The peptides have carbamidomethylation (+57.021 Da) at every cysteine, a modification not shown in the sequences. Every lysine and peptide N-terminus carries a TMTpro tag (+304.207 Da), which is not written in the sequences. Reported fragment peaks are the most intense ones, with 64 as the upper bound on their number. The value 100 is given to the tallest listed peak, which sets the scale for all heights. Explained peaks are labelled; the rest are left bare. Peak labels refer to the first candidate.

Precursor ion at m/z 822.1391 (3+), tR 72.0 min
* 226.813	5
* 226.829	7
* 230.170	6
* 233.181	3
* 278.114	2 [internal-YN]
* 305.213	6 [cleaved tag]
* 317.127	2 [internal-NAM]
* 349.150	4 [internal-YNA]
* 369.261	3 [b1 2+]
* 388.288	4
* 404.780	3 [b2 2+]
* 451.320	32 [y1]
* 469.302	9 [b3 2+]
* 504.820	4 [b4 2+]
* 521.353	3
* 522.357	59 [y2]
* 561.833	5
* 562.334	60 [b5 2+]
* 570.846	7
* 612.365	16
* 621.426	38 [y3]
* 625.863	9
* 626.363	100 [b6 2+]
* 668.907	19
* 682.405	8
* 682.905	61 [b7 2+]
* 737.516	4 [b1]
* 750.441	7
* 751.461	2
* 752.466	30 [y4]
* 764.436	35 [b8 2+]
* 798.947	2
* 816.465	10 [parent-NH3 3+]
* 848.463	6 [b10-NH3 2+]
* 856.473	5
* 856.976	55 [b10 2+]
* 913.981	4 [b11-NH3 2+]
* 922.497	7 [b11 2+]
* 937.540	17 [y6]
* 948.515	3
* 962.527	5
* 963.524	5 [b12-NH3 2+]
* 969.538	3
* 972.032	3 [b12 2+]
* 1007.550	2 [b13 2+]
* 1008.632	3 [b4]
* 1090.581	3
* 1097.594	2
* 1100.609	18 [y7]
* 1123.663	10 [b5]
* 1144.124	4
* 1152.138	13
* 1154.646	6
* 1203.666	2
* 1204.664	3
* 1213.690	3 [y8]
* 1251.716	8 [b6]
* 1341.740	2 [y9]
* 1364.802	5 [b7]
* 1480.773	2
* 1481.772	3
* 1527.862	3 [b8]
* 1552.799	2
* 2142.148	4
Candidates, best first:
  KAEADQIYNAMVAK	almost certain, 99%
Modified residues: only the fixed ones | Explained intensity: 79% | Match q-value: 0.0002 | From protein: Dipeptidyl anminopeptidase (Bd2519, Q6MK90) | Protein's organism: Bdellovibrio bacteriovorus | Neutral mass: 2463.395 Da

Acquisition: This one is from Bdellovibrio bacteriovorus HD100. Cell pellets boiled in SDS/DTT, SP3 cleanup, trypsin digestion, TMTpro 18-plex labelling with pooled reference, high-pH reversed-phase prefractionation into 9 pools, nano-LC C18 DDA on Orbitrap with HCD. The sample: strain: HD100 and K-12 MG1655; material: cell pellet; genotype: wild type; medium: Ca/HEPES buffer. The protease here was trypsin. Data acquired on Orbitrap Fusion Lumos.